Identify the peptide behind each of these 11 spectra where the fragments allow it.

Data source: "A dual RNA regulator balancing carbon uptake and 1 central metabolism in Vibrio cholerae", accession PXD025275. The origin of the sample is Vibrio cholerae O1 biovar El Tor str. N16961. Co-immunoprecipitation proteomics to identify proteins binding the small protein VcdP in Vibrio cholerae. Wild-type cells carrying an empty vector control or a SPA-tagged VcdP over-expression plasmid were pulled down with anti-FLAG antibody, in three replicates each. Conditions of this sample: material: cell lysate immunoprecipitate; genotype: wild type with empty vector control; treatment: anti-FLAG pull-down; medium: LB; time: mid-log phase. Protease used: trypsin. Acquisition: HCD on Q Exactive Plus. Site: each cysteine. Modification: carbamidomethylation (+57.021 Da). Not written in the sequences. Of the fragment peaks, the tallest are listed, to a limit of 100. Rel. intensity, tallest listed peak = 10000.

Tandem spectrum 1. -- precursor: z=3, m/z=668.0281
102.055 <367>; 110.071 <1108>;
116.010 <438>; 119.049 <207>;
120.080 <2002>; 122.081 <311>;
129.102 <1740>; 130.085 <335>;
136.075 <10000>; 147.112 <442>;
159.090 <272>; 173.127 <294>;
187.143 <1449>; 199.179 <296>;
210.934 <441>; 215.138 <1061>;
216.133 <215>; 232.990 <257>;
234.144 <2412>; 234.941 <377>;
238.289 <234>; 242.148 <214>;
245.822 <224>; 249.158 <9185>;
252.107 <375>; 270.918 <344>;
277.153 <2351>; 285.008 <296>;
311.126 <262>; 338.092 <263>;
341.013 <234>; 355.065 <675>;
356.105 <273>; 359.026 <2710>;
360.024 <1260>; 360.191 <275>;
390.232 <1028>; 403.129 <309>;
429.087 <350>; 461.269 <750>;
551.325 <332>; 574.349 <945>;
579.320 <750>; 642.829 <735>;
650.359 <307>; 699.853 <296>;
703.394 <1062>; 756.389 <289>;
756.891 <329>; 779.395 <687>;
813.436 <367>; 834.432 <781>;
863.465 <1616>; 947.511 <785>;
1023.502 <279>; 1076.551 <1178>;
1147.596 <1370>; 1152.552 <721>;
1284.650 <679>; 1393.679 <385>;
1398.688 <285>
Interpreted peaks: y1+ 147.112, y2+ 234.144, y4+ 390.232, y5+ 461.269, y6+ 574.349, y7+ 703.394, y8+ 834.432, y9+ 947.511, y10+ 1076.551, y11+ 1147.596, y12+ 1284.650, y12++ 642.829, y13+ 1398.688, y13++ 699.853, y14++ 756.389, y16++ 863.465, b2+ 277.153, y1-H2O+ 129.102, y1-NH3+ 130.085, y2-H2O+ 216.133, b3-H2O+ 360.191, a2+ 249.158, internal IT-CO 187.143, internal IT 215.138, internal LAG 242.148, internal NH 252.107, imm E 102.055, imm H 110.071, imm Y 136.075, y14++ iso1 756.891
Hits: {"YITILNHAELMELAGVSK": 0.99}
Mods: none
Residues whose order the peaks leave open: Y1-I2, T3-I4, G15-V16

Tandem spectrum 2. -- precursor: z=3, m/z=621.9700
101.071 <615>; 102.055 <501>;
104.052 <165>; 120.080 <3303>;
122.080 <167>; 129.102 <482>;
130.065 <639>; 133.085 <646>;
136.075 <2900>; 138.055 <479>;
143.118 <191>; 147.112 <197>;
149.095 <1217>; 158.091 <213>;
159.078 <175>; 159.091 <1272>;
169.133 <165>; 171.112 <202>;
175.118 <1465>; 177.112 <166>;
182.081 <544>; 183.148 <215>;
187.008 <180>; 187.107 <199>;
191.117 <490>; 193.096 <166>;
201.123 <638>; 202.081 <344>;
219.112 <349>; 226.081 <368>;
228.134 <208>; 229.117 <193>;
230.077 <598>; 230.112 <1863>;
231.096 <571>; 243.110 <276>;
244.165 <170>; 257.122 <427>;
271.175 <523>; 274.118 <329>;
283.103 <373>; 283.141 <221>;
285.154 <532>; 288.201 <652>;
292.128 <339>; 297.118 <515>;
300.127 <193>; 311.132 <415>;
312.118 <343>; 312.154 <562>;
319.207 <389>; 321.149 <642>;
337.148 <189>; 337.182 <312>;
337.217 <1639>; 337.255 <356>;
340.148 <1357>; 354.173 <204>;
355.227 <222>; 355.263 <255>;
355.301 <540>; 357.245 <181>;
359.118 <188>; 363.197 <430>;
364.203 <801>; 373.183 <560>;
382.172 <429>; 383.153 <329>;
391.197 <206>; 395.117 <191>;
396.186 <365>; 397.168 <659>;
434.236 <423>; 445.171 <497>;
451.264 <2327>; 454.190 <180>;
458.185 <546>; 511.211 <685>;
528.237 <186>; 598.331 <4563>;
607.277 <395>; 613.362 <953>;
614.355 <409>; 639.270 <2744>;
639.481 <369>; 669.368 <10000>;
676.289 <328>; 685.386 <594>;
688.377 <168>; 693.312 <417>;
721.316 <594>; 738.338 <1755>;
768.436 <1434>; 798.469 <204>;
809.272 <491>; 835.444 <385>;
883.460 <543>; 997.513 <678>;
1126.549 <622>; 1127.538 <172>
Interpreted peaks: y1+ 175.118, y2+ 288.201, y3+ 451.264, y4+ 598.331, y5+ 669.368, y6+ 768.436, y7+ 883.460, y8+ 997.513, y9+ 1126.549, b3+ 340.148, b4+ 397.168, b5+ 511.211, b6+ 639.270, b7+ 738.338, y1-NH3+ 158.091, y2-NH3+ 271.175, y3-NH3+ 434.236, b7-NH3+ 721.316, a3+ 312.154, internal LG-CO 143.118, internal LG 171.112, internal AF-CO 191.117, internal DL-CO 201.123, internal ND-CO 202.081, internal AF 219.112, internal QV 228.134, internal DL 229.117, internal ND 230.077, internal NQ 243.110, internal LGN 285.154, internal GNQ 300.127, internal END 359.118, internal AFY 382.172, internal VEND 458.185, imm Q 101.071, imm E 102.055, imm F 120.080, imm Y 136.075
Hits: {"[Gln->pyro-Glu]-QDLGNQVENDVAFYLR": 0.99}
Mods: cyclisation to pyroglutamate on the N-terminus
Residues whose order the peaks leave open: Q1-L3

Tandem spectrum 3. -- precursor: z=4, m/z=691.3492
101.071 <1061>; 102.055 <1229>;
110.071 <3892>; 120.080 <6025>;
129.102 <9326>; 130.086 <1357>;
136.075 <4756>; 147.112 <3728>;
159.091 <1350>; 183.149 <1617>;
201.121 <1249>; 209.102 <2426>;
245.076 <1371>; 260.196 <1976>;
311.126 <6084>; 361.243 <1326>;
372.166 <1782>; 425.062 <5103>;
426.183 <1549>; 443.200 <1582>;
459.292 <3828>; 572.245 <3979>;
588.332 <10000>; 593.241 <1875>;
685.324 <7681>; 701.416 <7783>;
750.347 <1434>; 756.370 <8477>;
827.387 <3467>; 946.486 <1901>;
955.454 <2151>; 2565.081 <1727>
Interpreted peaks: y1+ 147.112, y2+ 260.196, y4+ 459.292, y5+ 588.332, y6+ 701.416, b2+ 209.102, b3+ 372.166, b4+ 443.200, b5+ 572.245, b6+ 685.324, b7+ 756.370, b9+ 955.454, y1-H2O+ 129.102, y1-NH3+ 130.086, internal DE 245.076, imm Q 101.071, imm E 102.055, imm H 110.071, imm Y 136.075
Hits: {"AHYAELAAQIDKTGAYNDEIEAQLK": 0.99}
Mods: none
Residues whose order the peaks leave open: A1-H2, A8-Q9, I10-E19, A22-Q23

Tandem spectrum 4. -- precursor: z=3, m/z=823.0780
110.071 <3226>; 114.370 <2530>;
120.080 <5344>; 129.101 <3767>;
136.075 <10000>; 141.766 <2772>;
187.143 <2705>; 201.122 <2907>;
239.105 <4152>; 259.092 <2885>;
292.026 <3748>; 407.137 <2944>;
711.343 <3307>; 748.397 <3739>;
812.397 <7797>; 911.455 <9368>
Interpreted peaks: y5+ 711.343, y6+ 812.397, y7+ 911.455, y6-CH4SO+ 748.397, imm F 120.080
Hits: {"AQAQM[Oxidation]IELAVAGEEVVTFELM[Oxidation]R": 0.60}

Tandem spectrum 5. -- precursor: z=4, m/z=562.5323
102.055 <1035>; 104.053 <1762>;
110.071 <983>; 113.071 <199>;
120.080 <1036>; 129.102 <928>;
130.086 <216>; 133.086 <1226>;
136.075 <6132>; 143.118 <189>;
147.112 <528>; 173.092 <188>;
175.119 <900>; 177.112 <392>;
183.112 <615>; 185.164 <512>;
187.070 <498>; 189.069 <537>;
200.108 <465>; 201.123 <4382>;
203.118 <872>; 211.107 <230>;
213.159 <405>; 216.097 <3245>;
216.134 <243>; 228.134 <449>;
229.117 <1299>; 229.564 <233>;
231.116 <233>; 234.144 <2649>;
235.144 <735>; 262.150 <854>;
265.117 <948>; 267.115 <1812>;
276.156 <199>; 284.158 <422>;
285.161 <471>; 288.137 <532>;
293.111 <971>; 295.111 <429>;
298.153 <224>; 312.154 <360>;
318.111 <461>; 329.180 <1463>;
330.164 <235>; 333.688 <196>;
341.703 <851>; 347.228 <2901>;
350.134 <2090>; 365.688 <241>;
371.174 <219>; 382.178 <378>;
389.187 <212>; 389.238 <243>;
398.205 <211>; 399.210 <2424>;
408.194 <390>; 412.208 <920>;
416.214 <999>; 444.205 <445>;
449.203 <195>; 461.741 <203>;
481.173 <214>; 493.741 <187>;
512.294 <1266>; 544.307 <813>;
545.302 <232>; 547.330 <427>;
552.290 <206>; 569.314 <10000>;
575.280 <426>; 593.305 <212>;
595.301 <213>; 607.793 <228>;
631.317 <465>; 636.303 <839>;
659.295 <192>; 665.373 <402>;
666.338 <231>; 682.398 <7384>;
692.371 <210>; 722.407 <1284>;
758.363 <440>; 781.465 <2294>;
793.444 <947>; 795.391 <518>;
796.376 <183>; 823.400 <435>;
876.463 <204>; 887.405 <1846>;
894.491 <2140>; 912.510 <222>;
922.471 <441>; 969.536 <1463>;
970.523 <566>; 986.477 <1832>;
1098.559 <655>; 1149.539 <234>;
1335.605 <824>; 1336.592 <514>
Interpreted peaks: y1+ 175.119, y2+ 262.150, y3+ 399.210, y3++ 200.108, y4+ 512.294, y5+ 569.314, y5++ 285.161, y6+ 682.398, y6++ 341.703, y6+++ 228.134, y7+ 781.465, y8+ 912.510, y9+ 969.536, y10+ 1098.559, y11++ 631.317, b2+ 295.111, b3+ 408.194, b6+ 659.295, b7+ 758.363, b8+ 887.405, b8++ 444.205, b9+ 986.477, b9++ 493.741, b10+ 1149.539, b12+ 1335.605, y3-NH3+ 382.178, y5-NH3+ 552.290, y5-H2O++ 276.156, y6-NH3+ 665.373, y8-H2O+ 894.491, b6-CH4SO+ 595.301, b9-CH4SO+ 922.471, a2+ 267.115, internal VI-CO 185.164, internal EG 187.070, internal GM 189.069, internal VE-CO 201.123, internal VE-H2O 211.107, internal VI 213.159, internal VE 229.117, internal MV 231.116, internal YE-CO 265.117, internal GMV 288.137, internal YE 293.111, internal EGM 318.111, internal YEG 350.134, internal VYEG 449.203, internal YEGM 481.173, imm E 102.055, imm M 104.053, imm H 110.071, imm F 120.080, imm Y 136.075
Hits: {"M[Oxidation]FIGHGVEVYEGMVIGIHSR": 0.99}
Mods: oxidation on M1
Residues whose order the peaks leave open: M1-F2, G4-G6

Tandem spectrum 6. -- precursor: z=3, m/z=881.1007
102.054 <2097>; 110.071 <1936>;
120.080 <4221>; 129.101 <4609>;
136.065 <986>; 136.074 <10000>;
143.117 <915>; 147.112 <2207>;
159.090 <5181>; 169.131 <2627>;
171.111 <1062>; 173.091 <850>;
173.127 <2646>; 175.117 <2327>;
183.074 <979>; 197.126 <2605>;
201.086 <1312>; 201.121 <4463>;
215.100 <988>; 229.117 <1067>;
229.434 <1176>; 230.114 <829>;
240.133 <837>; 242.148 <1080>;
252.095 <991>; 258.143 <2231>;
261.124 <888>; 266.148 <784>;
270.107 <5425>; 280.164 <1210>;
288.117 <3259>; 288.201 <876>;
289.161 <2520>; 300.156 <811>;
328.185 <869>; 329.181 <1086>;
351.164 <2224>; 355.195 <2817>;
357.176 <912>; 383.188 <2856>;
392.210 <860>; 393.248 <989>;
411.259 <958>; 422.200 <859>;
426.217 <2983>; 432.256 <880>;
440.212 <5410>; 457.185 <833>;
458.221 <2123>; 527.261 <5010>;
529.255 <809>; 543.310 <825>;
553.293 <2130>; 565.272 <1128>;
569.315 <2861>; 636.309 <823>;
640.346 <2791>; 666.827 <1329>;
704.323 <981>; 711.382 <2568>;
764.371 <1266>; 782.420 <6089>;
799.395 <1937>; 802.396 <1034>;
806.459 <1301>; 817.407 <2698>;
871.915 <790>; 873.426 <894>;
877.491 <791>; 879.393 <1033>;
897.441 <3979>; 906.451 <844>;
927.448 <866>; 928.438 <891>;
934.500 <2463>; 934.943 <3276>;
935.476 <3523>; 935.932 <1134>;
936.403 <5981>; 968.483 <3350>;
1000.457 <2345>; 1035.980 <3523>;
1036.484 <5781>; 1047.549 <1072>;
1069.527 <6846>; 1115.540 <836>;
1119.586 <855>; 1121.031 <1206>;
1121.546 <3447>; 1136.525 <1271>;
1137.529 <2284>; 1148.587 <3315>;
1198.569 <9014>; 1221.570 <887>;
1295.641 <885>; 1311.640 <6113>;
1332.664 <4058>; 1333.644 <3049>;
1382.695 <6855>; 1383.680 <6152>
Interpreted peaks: y1+ 175.117, y2+ 289.161, y3+ 426.217, y4+ 527.261, y5+ 640.346, y6+ 711.382, y7+ 782.420, y8+ 897.441, y9+ 968.483, y10+ 1069.527, y11+ 1198.569, y12+ 1311.640, y13+ 1382.695, y18++ 906.451, y19++ 934.943, y20++ 1000.457, y21++ 1035.980, y23++ 1121.031, b2+ 201.086, b3+ 288.117, b5+ 458.221, b2-H2O+ 183.074, b3-H2O+ 270.107, b4-H2O+ 383.188, b5-H2O+ 440.212, b6-H2O+ 553.293, a1+ 102.054, a2+ 173.091, internal IG-CO 143.117, internal IG 171.111, internal SI-CO 173.127, internal SI 201.121, internal DV 215.100, internal SIG-H2O 240.133, internal GIA 242.148, internal SIG 258.143, internal ASIG 329.181, imm H 110.071, y21++ iso1 1036.484
Hits: {"EASIGIAMGGGTDVALETADAALTHNR": 0.99}
Mods: none
Residues whose order the peaks leave open: E1-A2, G10-V14

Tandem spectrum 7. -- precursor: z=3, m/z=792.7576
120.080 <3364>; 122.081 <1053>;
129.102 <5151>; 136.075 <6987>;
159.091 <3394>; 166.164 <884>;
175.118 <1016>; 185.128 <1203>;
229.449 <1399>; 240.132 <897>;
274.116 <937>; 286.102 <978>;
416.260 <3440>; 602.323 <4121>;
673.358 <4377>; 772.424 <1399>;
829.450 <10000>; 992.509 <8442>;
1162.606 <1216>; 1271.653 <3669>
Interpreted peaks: y1+ 175.118, y4+ 416.260, y6+ 602.323, y7+ 673.358, y8+ 772.424, y9+ 829.450, y10+ 992.509, y12+ 1162.606, b13+ 1271.653, imm Y 136.075
Hits: {"KLGILGVDM[Oxidation]EAAGIYGVAADLGAR": 0.90}
Mods: oxidation on M9
Residues whose order the peaks leave open: K1-A12, A19-D20, L21-A23

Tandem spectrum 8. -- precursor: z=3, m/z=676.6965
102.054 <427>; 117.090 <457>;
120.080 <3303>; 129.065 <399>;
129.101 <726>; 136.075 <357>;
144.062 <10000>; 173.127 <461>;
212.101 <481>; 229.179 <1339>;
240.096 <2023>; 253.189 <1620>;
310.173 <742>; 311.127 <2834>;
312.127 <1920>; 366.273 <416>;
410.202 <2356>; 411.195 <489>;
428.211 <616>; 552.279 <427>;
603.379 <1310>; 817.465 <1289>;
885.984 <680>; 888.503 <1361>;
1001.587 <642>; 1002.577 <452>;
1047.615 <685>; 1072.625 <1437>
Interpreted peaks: y5+ 603.379, y7+ 817.465, y8+ 888.503, y9+ 1001.587, y10+ 1072.625, y16++ 885.984, b2-H2O+ 240.096, b3-H2O+ 311.127, a1+ 102.054, imm F 120.080
Hits: {"EQAFLTEHALADVLTTLR": 0.90}
Mods: none
Residues whose order the peaks leave open: E1-Q2, A3-H8, D12-V13, L14-R18

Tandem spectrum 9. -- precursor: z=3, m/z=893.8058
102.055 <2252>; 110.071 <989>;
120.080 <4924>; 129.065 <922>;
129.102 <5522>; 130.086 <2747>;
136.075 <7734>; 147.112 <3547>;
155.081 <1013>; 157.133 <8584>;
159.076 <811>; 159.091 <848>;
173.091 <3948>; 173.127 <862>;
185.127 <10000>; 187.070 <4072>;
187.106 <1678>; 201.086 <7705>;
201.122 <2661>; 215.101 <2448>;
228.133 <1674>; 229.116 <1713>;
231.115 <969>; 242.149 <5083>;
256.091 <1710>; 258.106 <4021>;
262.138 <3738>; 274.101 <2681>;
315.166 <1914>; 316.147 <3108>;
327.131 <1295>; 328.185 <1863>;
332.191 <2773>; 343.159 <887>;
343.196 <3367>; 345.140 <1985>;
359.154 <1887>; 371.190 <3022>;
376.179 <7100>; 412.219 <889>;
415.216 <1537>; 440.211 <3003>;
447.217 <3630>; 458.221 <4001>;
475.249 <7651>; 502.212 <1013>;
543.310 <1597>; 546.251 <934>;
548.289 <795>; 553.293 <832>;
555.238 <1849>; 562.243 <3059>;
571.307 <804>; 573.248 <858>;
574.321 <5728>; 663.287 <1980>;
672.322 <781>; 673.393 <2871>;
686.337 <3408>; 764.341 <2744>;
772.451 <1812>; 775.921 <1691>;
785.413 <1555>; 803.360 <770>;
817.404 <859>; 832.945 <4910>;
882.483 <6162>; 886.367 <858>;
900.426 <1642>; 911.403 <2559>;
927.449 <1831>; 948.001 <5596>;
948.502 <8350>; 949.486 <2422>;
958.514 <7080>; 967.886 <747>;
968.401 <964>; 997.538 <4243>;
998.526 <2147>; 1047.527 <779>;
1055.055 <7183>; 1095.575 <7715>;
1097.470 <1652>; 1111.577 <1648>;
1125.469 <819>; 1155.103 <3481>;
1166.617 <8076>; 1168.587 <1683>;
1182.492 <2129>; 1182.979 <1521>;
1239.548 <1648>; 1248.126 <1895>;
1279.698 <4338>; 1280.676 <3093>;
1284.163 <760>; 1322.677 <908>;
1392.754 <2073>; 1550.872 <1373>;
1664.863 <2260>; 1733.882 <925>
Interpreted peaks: y1+ 147.112, y2+ 262.138, y3+ 376.179, y4+ 475.249, y5+ 574.321, y6+ 673.393, y7+ 772.451, y9+ 958.514, y10+ 1095.575, y10++ 548.289, y11+ 1166.617, y12+ 1279.698, y13+ 1392.754, y15+ 1550.872, y15++ 775.921, y16+ 1664.863, y16++ 832.945, y17++ 882.483, y18++ 948.001, y19++ 997.538, y20++ 1055.055, y21++ 1111.577, y22++ 1155.103, y24++ 1248.126, b2+ 185.127, b3+ 242.149, b4+ 371.190, b5+ 458.221, b6+ 571.307, b7+ 686.337, b8+ 785.413, y1-H2O+ 129.102, y1-NH3+ 130.086, y3-NH3+ 359.154, y6-H2O++ 328.185, b5-H2O+ 440.211, b6-H2O+ 553.293, a2+ 157.133, a4+ 343.196, a6+ 543.310, internal AG 129.065, internal GT 159.076, internal SL-CO 173.127, internal GE 187.070, internal DV-CO 187.106, internal SL 201.122, internal DV 215.101, internal LD 229.116, internal VM 231.115, internal GES-H2O 256.091, internal AGE 258.106, internal GES 274.101, internal SLD 316.147, internal AGES 345.140, internal SLDV 415.216, imm E 102.055, imm H 110.071, y18++ iso1 948.502
Hits: {"IAGESLDVMVNGTLIAHGEVVVVNDK": 0.99}
Mods: none
Residues whose order the peaks leave open: I1-A2, G12-T13, G18-E19

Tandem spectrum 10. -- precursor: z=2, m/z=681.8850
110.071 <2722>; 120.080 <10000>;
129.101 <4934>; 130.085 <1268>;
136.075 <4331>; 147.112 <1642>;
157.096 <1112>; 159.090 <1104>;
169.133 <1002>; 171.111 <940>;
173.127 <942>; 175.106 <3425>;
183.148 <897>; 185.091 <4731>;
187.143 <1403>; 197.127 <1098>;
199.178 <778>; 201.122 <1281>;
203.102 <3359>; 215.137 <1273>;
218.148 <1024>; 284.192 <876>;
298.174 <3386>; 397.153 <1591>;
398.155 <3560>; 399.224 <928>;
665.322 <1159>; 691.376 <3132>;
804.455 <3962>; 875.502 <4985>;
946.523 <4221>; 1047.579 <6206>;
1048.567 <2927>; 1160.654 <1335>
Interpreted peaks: y1+ 147.112, y2+ 218.148, y6+ 691.376, y7+ 804.455, y8+ 875.502, y9+ 946.523, y10+ 1047.579, y11+ 1160.654, b2+ 203.102, y1-H2O+ 129.101, y1-NH3+ 130.085, y2-NH3+ 201.122, b2-H2O+ 185.091, b3-H2O+ 298.174, b4-H2O+ 399.224, a2+ 175.106, internal TL-CO 187.143, internal TL-H2O 197.127, internal TL 215.137
Hits: {"TTLTAAICTVLAK": 0.99}
Mods: only the fixed ones
Residues whose order the peaks leave open: C8-L11

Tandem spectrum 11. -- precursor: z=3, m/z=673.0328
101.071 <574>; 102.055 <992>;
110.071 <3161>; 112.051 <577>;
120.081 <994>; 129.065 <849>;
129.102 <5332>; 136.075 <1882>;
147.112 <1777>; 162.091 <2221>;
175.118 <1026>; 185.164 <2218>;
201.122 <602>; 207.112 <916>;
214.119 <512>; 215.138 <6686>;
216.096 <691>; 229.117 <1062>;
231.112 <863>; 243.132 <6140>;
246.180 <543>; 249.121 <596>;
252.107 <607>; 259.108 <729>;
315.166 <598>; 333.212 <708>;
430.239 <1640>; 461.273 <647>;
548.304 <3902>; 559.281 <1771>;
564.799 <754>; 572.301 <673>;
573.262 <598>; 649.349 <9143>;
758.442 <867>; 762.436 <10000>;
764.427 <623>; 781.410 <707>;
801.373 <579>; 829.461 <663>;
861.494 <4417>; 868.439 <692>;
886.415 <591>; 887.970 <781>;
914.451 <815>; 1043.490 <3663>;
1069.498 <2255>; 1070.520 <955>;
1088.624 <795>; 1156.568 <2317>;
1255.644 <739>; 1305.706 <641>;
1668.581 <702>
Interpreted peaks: y1+ 147.112, y2+ 246.180, y3+ 333.212, y4+ 461.273, y5+ 548.304, y6+ 649.349, y7+ 762.436, y8+ 861.494, y11+ 1088.624, y17++ 887.970, b2+ 243.132, b10+ 1043.490, b11+ 1156.568, b12+ 1255.644, y1-H2O+ 129.102, a2+ 215.138, internal EV-CO 201.122, internal SQ 216.096, internal EV 229.117, internal QSV 315.166, imm Q 101.071, imm E 102.055
Hits: {"LEVENKSEGGIVLTSQSVK": 0.99}
Mods: none
Residues whose order the peaks leave open: L1-E2, V3-E8